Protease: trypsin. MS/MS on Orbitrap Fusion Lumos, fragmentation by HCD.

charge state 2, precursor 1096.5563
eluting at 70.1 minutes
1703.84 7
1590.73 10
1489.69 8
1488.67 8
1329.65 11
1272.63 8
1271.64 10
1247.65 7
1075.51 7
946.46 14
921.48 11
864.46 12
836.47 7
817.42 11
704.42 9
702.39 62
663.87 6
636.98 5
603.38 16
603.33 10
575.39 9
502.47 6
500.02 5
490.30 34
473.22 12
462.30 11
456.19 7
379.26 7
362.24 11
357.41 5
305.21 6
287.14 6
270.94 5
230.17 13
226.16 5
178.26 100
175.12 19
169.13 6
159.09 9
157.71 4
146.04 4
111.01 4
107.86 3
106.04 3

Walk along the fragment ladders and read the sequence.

Precursor m/z = 1096.5563, charge = 2+, neutral mass = 2191.098 Da.

y ladder, read from the C-terminal end, beginning with water plus a proton (19.018):
y1 175.12: +156.10 = R
y ion 603.33: +428.21 = an unresolved gap
y ion 702.39: +99.06 = V
y ion 817.42: +115.03 = D
y ion 946.46: +129.04 = E
y ion 1075.51: +129.05 = E
y ion 1488.67: +413.16 = an unresolved gap
Remainder from the last y ion to MH+: 703.44 = an unresolved gap

b series | from N-terminus | start H+ (1.007):
b1 362.24: +361.23 = G with the terminal +304.21
b2 490.30: +128.06 = Q
b3 603.38: +113.08 = L/I
b4 704.42: +101.04 = T
b5 864.46: +160.04 = C(+57.02)
b6 921.48: +57.02 = G

Given the precursor mass, the b ion at 921.48 and the y ion at 1075.51 break bonds that are 196.12 apart: a gap, perhaps P + V

Putting the steps together: (tmtpro)-GQLTC(cam)G<gap 196.12>EEDV<gap 428.21>R. This is not a full sequence. Read L as L or I.

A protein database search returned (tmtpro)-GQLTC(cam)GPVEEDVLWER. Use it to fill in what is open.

Gap 196.12 -> PV (196.121)
Gap 428.21 -> LWE (428.206)
Total: 2191.090 Da calculated, 2191.098 Da from the precursor.

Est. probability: 99%
Peak identities: 175.12 y1, 603.33 y4, 702.39 y5, 817.42 y6, 946.46 y7, 1075.51 y8, 1488.67 y12, 362.24 b1, 490.30 b2, 603.38 b3, 704.42 b4, 864.46 b5, 921.48 b6, 287.14 y2-NH3, 473.22 y3-NH3, 462.30 a2, 575.39 a3, 159.09 W immonium, 305.21 whole tag